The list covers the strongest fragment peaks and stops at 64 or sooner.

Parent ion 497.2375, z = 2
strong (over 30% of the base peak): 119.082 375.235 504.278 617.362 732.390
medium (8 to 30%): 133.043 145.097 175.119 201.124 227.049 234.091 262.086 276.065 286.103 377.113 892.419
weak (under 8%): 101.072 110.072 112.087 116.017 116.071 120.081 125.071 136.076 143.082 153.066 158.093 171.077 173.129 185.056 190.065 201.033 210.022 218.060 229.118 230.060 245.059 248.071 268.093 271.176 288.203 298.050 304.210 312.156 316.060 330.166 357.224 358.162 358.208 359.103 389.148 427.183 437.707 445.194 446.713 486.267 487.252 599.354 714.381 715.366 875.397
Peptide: TC(cam)DLESLR
Reliability: 0.99
Mods: carbamidomethylation on C2
Molecular formula: C39H68N12O16S
Calculated mass: 992.4597 Da
Matched intensity: 68%
Species: Homo sapiens
Neutral mass: 992.460 Da
Specificity: one end was not made by the enzyme
Order taken from the database: none
Fragment matches: 732.390 -> y6+, 617.362 -> y5+, 504.278 -> y4+, 375.235 -> y3+, 175.119 -> y1+, 262.086 -> b2+, 276.065 -> int. C(cam)D, 377.113 -> b3+, 892.419 -> y7+, 234.091 -> a2+, 201.124 -> int. SL, 133.043 -> immonium C(cam), 158.093 -> y1-NH3+, 358.208 -> y3-NH3+, 486.267 -> y4-H2O+, 271.176 -> y2-NH3+, 288.203 -> y2+, 229.118 -> int. DL, 437.707 -> y7-H2O++, 446.713 -> y7++, 714.381 -> y6-H2O+, 358.162 -> int. DLE, 389.148 -> int. C(cam)DL, 715.366 -> y6-NH3+, 312.156 -> int. LES-H2O, 173.129 -> int. SL-CO, 330.166 -> int. LES, 445.194 -> int. DLES, 487.252 -> y4-NH3+, 359.103 -> b3-H2O+, 875.397 -> y7-NH3+, 599.354 -> y5-H2O+, 248.071 -> int. C(cam)D-CO, 112.087 -> immonium R-NH3, 357.224 -> y3-H2O+

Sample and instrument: Source organism: Homo sapiens. The sample: material: brain microvessels; extract: tryptic peptides (FASP). The digestion used trypsin. Instrument: Q Exactive HF; fragmentation: HCD.